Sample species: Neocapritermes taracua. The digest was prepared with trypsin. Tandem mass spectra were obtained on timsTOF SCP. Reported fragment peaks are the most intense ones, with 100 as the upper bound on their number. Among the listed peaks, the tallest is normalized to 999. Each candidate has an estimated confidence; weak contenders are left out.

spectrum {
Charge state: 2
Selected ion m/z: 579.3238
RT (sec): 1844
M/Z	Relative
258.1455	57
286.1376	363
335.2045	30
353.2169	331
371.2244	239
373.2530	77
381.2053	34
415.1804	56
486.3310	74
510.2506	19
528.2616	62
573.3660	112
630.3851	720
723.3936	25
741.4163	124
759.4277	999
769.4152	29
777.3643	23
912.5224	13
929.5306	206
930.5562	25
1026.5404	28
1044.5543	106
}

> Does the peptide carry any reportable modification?
Yes, this peptide has deamidation on Q5.

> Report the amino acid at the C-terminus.
It is arginine (R).

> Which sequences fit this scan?
1. LDGIQ[Deamidated]GSIVVR: 99%

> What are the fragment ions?
258.1455 -> a3, 286.1376 -> b3, 373.2530 -> y3, 381.2053 -> b4-H2O, 415.1804 -> internal-DGIQ[Deamidated], 486.3310 -> y4, 510.2506 -> b5-H2O, 528.2616 -> b5, 573.3660 -> y5, 630.3851 -> y6, 741.4163 -> y7-H2O, 759.4277 -> y7, 929.5306 -> y9, 1026.5404 -> y10-H2O, 1044.5543 -> y10

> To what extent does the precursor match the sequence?
Theoretical m/z = 579.3299, thus error = -10.5 ppm.

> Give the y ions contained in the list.
y3, y4, y5, y6, y7, y9 and y10.